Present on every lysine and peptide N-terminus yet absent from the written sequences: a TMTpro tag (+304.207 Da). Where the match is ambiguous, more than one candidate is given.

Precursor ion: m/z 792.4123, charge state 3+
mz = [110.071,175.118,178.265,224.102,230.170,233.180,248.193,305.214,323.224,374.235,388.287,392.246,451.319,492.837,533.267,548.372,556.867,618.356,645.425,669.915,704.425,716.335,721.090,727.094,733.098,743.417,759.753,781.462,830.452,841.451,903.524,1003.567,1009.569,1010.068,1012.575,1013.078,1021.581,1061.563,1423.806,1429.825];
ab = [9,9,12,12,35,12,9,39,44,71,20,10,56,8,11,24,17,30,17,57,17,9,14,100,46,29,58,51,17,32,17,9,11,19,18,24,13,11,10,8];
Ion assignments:
y1 +K 451.319
y3²⁺ +TK 492.837
y4²⁺ +Q 556.867
y6²⁺ +PE 669.915
y9²⁺ +PGS(ph) 830.452
b3 +S(ph)PF 716.335
y7-H3PO4²⁺ 704.425
y9-H3PO4²⁺ 781.462
y11-H3PO4²⁺ 903.524
b3-H3PO4 618.356
precursor-H3PO4³⁺ 759.753
whole tag 305.214
Ranked matches: {"S(ph)PFPGS(ph)PEQTKK": "highly likely"}
Modifications: phosphorylation on S1 and phosphorylation on S6 | Chemical formula: C82[13C]21H168N18[15N]6O34P2 | Calculated monoisotopic mass: 2374.2157 Da | Error: -0.3 ppm | Share of listed intensity explained: 37% | Bond coverage: 5 of 11 | Precursor neutral mass: 2374.215 Da

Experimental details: Sample conditions: fraction: 1. Peptides were generated by digestion with trypsin. Fragmentation technique: HCD.